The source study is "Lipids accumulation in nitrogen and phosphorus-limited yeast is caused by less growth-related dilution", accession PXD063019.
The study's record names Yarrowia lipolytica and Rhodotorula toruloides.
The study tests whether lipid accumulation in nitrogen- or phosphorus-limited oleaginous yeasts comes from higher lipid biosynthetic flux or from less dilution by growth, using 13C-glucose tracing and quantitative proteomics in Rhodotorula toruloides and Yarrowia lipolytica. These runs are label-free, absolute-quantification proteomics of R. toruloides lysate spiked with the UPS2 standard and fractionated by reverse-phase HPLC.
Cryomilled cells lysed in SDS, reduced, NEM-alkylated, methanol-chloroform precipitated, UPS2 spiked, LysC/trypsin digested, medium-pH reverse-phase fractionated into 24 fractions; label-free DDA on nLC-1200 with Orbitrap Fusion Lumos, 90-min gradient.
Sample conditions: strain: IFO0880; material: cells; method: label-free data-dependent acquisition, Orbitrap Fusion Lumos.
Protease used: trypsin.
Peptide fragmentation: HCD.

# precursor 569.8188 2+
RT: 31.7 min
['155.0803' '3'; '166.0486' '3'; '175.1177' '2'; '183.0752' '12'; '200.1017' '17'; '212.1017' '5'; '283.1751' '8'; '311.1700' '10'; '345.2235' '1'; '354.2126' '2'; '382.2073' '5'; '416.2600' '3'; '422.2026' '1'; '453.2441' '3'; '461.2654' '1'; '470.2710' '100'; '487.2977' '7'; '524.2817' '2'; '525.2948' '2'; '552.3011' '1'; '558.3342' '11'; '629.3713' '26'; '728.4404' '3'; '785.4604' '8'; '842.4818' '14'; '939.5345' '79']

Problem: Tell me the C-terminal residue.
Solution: That is arginine (R).

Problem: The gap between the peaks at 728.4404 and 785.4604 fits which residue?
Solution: Gap 57.0200: glycine (G), residue mass 57.0215.

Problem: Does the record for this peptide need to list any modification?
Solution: No reportable modification.

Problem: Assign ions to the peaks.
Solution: 175.1177 is y1 +R, 345.2235 is y3 +AV, 416.2600 is y4 +A, 487.2977 is y5 +A, 558.3342 is y6 +A, 629.3713 is y7 +A, 728.4404 is y8 +V, 785.4604 is y9 +G, 842.4818 is y10 +G, 939.5345 is y11 +P, 470.2710 is y11++, 200.1017 is b2 +AQ, 183.0752 is b2-NH3, 155.0803 is int PG, 212.1017 is int PGG, 311.1700 is int PGGV, 382.2073 is int PGGVA, 453.2441 is int PGGVAA

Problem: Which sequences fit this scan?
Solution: AQPGGVAAAAAVR - 99%

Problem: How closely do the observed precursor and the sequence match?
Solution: Against the calculated m/z of 569.8200, the error is -2.1 ppm.